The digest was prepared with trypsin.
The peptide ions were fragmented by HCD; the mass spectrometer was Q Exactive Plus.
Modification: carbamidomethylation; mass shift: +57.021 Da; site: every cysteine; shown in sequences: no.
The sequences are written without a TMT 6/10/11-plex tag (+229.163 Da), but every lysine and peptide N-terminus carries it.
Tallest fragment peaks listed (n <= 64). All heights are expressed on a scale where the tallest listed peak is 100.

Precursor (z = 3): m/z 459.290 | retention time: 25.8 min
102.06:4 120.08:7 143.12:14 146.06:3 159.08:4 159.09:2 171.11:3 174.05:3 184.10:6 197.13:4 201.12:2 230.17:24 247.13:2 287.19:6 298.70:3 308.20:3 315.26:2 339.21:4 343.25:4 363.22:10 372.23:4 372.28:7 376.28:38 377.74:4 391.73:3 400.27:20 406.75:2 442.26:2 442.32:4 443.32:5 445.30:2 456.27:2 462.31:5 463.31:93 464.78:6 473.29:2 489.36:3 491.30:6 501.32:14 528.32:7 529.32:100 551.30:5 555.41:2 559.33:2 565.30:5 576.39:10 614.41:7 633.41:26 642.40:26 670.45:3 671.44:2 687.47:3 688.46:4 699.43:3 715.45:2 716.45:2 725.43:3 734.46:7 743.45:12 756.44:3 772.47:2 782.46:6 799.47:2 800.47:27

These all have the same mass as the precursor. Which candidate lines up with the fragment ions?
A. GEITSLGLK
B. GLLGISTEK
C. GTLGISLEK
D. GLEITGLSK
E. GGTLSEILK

Choice D, GLEITGLSK.

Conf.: almost certain
What each peak is: imm E at 102.06, GL-CO internal at 143.12, TG internal at 159.08, GL internal at 171.11, LS internal at 201.12, whole tag at 230.17, b1 at 287.19, y4-H2O(2+) at 308.20, a2 at 372.28, y1 at 376.28, b2 at 400.27, y2-H2O at 445.30, y2 at 463.31, a3 at 501.32, b3 at 529.32, y3 at 576.39, a4 at 614.41, y4 at 633.41, b4 at 642.40, y5-H2O at 716.45, b5-H2O at 725.43, y5 at 734.46, b5 at 743.45, a6 at 772.47, b6-H2O at 782.46, b6 at 800.47